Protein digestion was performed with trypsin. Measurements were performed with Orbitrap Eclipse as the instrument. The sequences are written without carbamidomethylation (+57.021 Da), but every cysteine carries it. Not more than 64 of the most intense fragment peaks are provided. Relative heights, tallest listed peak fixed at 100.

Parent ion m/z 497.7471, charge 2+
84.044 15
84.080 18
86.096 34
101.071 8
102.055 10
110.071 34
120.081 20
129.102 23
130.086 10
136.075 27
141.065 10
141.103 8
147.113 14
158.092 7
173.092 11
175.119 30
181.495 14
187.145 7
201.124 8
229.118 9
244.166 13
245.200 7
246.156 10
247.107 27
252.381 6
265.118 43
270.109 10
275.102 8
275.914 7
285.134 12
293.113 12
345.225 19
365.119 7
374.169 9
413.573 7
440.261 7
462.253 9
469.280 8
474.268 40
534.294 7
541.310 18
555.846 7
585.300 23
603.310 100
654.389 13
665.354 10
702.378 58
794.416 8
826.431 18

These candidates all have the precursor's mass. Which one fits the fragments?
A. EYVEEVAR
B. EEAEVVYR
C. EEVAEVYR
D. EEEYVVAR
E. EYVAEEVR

A (EYVEEVAR). Matching b and y ions: 7 for A, 2 for B, 1 for C, 3 for D and 4 for E.

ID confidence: almost certain, 99%
Fragment annotation: 175.119 = y1+; 246.156 = y2+; 345.225 = y3+; 474.268 = y4+; 603.310 = y5+; 702.378 = y6+; 293.113 = b2+; 158.092 = y1-NH3+; 585.300 = y5-H2O+; 275.102 = b2-H2O+; 374.169 = b3-H2O+; 102.055 = a1+; 265.118 = a2+; 201.124 = internal VE-CO; 229.118 = internal VE; 84.044 = imm. E-H2O; 136.075 = imm. Y